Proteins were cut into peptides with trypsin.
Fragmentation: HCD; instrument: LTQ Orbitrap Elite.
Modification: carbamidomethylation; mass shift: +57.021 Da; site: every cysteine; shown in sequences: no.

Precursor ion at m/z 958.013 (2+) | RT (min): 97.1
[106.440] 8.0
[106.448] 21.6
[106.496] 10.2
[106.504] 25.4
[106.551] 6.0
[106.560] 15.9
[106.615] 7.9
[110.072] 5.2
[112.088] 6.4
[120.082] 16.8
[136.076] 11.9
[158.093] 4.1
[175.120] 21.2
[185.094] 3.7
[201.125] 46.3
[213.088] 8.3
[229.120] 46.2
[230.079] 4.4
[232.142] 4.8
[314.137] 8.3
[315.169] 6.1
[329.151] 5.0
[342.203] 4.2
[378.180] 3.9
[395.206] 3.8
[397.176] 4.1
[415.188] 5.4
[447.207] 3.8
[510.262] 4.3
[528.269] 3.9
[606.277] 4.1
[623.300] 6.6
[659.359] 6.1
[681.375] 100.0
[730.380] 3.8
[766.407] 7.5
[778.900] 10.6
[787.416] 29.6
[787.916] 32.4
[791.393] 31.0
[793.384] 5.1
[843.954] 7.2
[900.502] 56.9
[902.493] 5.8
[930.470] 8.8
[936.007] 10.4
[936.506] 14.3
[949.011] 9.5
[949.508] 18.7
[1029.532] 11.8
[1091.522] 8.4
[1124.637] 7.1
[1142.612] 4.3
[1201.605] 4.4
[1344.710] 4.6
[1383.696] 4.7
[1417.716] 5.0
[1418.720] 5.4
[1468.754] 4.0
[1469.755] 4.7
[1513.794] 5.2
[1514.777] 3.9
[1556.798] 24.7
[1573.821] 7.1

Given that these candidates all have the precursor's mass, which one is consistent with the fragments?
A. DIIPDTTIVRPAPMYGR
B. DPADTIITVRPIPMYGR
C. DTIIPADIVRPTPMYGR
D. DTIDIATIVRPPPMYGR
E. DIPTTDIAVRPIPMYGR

A. Compare the matched b and y ions: 13 for A, 6 for B, 5 for C, 5 for D and 8 for E.

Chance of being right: 99%
Peak assignments: imm. R-NH3 (112.088); imm. Y (136.076); y1-NH3 (158.093); y1 (175.120); internal-PD-CO (185.094); a2 (201.125); internal-PD (213.088); b2 (229.120); y2 (232.142); internal-PDT (314.137); b3 (342.203); y3-NH3 (378.180); y3 (395.206); internal-PDTT (415.188); internal-PDTTI (528.269); y5-NH3 (606.277); y5 (623.300); y12 2+ (681.375); y13-NH3 2+ (730.380); y14-NH3 2+ (778.900); y14 2+ (787.416); y14 2+ M+1 (787.916); y7 (791.393); y15 2+ (843.954); y16 2+ (900.502); y8-NH3 (930.470); precursor-H2O 2+ (949.011); precursor-NH3 2+ (949.508); y9-NH3 (1029.532); b10 (1124.637); y10-NH3 (1142.612); y12-NH3 (1344.710); y14-NH3 (1556.798); y14 (1573.821)